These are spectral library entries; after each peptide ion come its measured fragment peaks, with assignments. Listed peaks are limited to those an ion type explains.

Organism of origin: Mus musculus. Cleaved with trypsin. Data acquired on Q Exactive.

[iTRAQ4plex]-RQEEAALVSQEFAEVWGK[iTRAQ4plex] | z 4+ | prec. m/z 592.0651
101.071 | 4 imm. Q
102.055 | 11 imm. E
120.081 | 61 imm. F
145.109 | 6 tag ion
159.092 | 35 imm. W
191.118 | 5 int. FA-CO
201.087 | 13 int. EA
216.098 | 14 int. SQ
219.113 | 6 int. FA
258.108 | 8 int. QE
259.148 | 20 y3-NH3²⁺
291.215 | 30 y1
345.141 | 13 int. SQE
348.156 | 6 int. EFA
348.236 | 98 y2
379.700 | 6 b5²⁺
415.218 | 40 b6²⁺
471.760 | 68 b7²⁺
517.289 | 5 y3-NH3
521.295 | 36 b8²⁺
534.316 | 100 y3
555.805 | 25 b9-H2O²⁺
564.812 | 19 b9²⁺
619.835 | 21 b10-H2O²⁺
628.840 | 23 b10²⁺
633.385 | 22 y4
684.850 | 5 b11-NH3²⁺
687.355 | 5 b4
693.362 | 68 b11²⁺
744.419 | 4 y5-H2O
758.393 | 7 b5
762.428 | 13 y5
766.896 | 13 b12²⁺
801.436 | 4 a6
802.416 | 6 b13²⁺
829.430 | 28 b6
833.465 | 9 y6
866.936 | 4 b14²⁺
914.519 | 9 a7
942.513 | 41 b7
1013.588 | 10 a8
1041.582 | 31 b8
1110.603 | 8 b9-H2O
1128.615 | 8 b9
1385.713 | 5 b11
Assignment confidence: confident, 99%

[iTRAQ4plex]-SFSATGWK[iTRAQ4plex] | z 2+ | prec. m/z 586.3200
145.108 | 38 tag ion
159.092 | 12 imm. W
204.146 | 12 a1
232.141 | 29 b1
291.215 | 100 y1
379.209 | 9 b2
448.231 | 17 b3-H2O
466.242 | 16 b3
477.295 | 37 y2
519.269 | 13 b4-H2O
534.315 | 42 y3
537.284 | 23 b4
577.315 | 8 prec-H2O²⁺
635.363 | 37 y4
695.349 | 9 b6
706.401 | 21 y5
793.434 | 33 y6
940.501 | 24 y7
Assignment confidence: confident, 99%

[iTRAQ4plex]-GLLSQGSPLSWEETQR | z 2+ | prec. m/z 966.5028
145.109 | 21 tag ion
158.092 | 7 y1-NH3
159.091 | 9 imm. W
174.136 | 15 a1
175.119 | 47 y1
183.149 | 12 int. PL-CO
202.130 | 66 b1
211.144 | 9 int. PL
216.098 | 5 int. SQ
230.113 | 5 int. TQ
273.119 | 5 int. SQG
274.118 | 10 int. SW
286.151 | 7 y2-NH3
287.219 | 63 a2
298.175 | 10 int. SPL
303.178 | 8 y2
315.215 | 100 b2
316.128 | 5 int. WE
400.304 | 27 a3
404.225 | 18 y3
428.299 | 41 b3
497.320 | 29 b4-H2O
515.332 | 11 b4
533.266 | 24 y4
625.378 | 7 b5-H2O
643.392 | 7 b5
662.309 | 6 y5
700.409 | 9 b6
769.431 | 7 b7-H2O
848.392 | 9 y6
935.423 | 14 y7
1127.557 | 5 y9-H2O
1128.541 | 5 y9-NH3
1145.555 | 28 y9
1232.590 | 7 y10
1289.611 | 18 y11
1400.645 | 6 y12-NH3
1417.664 | 5 y12
1504.702 | 16 y13
Assignment confidence: confident, 99%

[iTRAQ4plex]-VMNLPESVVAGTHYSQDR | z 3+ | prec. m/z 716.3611
110.071 | 16 imm. H
136.076 | 6 imm. Y
145.109 | 19 tag ion
158.092 | 3 y1-NH3
175.119 | 28 y1
199.108 | 6 int. PE-CO
216.183 | 5 a1
227.103 | 15 int. PE
244.177 | 9 b1
246.090 | 6 int. MN
296.123 | 19 int. PES-H2O
301.129 | 5 int. HY
314.134 | 13 int. PES
375.219 | 5 b2
403.183 | 11 y6²⁺
413.201 | 5 int. PESV
489.261 | 56 b3
505.236 | 18 y4
517.735 | 6 y9²⁺
574.351 | 20 a4
602.346 | 100 b4
668.300 | 31 y5
805.359 | 17 y6
828.443 | 13 b6
897.463 | 20 b7-H2O
906.407 | 7 y7
915.473 | 11 b7
945.412 | 4 y8-H2O
963.428 | 39 y8
996.532 | 9 b8-H2O
1014.544 | 3 b8
1016.452 | 5 y9-H2O
1017.442 | 4 y9-NH3
1034.465 | 51 y9
1133.533 | 23 y10
1232.603 | 3 y11
1319.628 | 5 y12
1545.731 | 5 y14
Assignment confidence: confident, 99%